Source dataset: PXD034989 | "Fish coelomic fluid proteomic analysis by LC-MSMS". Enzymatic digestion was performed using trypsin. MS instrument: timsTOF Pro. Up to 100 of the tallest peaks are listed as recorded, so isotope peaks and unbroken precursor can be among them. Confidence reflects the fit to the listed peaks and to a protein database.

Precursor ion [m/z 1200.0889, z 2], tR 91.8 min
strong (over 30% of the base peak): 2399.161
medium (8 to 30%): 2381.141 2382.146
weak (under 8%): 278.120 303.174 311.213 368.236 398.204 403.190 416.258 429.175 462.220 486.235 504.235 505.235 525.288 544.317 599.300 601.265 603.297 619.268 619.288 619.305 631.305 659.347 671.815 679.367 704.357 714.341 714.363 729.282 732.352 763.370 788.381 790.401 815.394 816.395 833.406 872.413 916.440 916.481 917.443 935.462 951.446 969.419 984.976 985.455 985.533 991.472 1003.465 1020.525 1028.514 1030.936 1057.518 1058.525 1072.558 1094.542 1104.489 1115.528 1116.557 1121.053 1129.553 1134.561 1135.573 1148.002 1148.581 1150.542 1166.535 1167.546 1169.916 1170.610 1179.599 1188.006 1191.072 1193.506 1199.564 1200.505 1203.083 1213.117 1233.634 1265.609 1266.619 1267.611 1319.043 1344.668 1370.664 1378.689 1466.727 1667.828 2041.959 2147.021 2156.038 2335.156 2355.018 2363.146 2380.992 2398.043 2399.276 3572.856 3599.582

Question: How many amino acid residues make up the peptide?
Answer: 21 residues long.

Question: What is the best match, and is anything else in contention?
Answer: AATIM(ox)DITTSLVSQYEDQLQR
Certainty: high, 99%

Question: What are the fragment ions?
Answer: 2399.161 p, 951.446 y7, 1191.072 p-H2O^2, 2156.038 y18, 833.406 b8, 1233.634 b12, 1166.535 y9, 1167.546 y9 M+1, 659.347 y5, 732.352 b7, 788.381 y6, 1265.609 y10, 714.341 b7-H2O, 619.268 b6, 544.317 y4, 1667.828 y14, 601.265 b6-H2O, 1116.557 b11-H2O, 416.258 y3, 704.357 a7, 815.394 b8-H2O, 1134.561 b11, 303.174 y2, 1135.573 b11 M+1, 1266.619 y10 M+1, 916.440 b9-H2O, 1378.689 y11, 1003.465 b10-H2O, 486.235 b5-H2O

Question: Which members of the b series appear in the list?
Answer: b6, b7, b8, b11 and b12.

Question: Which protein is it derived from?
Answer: Uncharacterized protein (A0A8C9XGN0, Sander lucioperca), residues 660 to 680; the same sequence is also encoded elsewhere (other genes: 4).